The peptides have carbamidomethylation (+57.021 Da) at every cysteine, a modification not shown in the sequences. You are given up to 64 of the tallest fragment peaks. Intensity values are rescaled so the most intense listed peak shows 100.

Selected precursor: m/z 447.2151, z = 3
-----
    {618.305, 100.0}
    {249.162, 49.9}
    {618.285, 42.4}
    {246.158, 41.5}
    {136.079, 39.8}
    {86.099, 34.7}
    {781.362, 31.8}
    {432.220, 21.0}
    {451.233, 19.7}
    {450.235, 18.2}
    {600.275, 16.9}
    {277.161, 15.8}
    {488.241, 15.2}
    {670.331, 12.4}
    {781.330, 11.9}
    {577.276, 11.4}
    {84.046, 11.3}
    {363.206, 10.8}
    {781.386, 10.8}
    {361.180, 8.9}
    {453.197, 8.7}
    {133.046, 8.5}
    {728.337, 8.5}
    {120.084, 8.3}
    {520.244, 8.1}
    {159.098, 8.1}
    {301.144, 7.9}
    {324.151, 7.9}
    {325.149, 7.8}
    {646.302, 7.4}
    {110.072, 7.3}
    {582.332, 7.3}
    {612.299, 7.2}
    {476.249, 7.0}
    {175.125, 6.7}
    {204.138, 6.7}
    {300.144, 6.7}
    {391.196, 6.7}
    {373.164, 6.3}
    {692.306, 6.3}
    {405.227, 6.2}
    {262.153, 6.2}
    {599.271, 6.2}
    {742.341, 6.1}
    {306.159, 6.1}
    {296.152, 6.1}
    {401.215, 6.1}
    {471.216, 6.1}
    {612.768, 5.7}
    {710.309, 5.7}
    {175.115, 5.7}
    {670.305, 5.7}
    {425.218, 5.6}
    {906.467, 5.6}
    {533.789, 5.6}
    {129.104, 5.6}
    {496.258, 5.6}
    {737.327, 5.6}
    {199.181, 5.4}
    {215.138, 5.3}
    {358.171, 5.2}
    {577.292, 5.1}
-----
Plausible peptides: {"HWFQAGYSTSR": "99%"}
Formula: C61H82N18O17
Intensity explained: 24%
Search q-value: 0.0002
Species: Homo sapiens
Fragment annotation:
  262.153 y2 +SR
  363.206 y3 +T
  450.235 y4 +S
  670.331 y6 +GY
  324.151 b2 +HW
  471.216 b3 +F
  599.271 b4 +Q
  300.144 b4^2
  670.305 b5 +A
  432.220 y4-H2O
  453.197 b3-H2O
  710.309 b6-NH3
  296.152 a2
  84.046 immonium Q-NH3
  110.072 immonium H
  120.084 immonium F
  136.079 immonium Y

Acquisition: Species: Homo sapiens. Deep one-shot shotgun proteome profiling of an adult human dermal fibroblast cell line using a two-meter monolithic silica C18 capillary column without prefractionation. Triplicate measurements were merged to build a customised protein database for a project on iPS cells. Proteins were cut into peptides with trypsin. Mass spectrometer: TripleTOF 5600.